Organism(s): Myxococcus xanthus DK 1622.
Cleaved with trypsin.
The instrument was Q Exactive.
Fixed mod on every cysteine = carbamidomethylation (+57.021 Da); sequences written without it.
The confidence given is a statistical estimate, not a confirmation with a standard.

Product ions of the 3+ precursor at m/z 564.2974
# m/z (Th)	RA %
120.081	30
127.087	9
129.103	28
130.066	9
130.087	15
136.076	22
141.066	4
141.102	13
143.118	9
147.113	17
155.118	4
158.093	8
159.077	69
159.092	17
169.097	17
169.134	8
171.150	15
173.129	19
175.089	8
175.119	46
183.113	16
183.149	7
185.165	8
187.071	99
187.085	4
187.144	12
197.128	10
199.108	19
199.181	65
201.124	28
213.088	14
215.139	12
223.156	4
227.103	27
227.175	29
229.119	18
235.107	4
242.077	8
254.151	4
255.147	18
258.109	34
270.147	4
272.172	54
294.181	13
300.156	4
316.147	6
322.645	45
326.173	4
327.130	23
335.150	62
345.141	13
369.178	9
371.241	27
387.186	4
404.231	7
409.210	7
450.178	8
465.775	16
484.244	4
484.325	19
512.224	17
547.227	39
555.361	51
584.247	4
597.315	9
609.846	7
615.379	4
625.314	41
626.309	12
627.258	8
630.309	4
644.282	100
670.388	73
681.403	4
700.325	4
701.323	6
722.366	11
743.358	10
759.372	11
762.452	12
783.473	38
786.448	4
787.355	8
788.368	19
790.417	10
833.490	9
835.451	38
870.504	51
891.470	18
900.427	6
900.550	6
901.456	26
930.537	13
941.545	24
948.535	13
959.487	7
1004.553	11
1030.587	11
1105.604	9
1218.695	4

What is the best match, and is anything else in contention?
LTCHLPLIVPPDCR
Posterior probability: 99%

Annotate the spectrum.
* 158.093 = y1-NH3
* 175.119 = y1
* 187.144 = a2
* 197.128 = b2-H2O
* 215.139 = b2
* 294.181 = int. VPP
* 322.645 = y5^2
* 335.150 = y2
* 409.210 = int. VPPD
* 450.178 = y3
* 512.224 = b4
* 547.227 = y4
* 597.315 = a5
* 625.314 = b5
* 627.258 = y5-NH3
* 644.282 = y5
* 722.366 = b6
* 743.358 = y6
* 835.451 = b7
* 948.535 = b8
Likely interfering peptide: DAASLDALVPR (2+, m/z 564.31): b2 187.071, b3 258.109, y2 272.172, b4 345.141, y3 371.241, y4 484.325, y5 555.361, y6 670.388, y7 783.473, y8 870.504, y9 941.545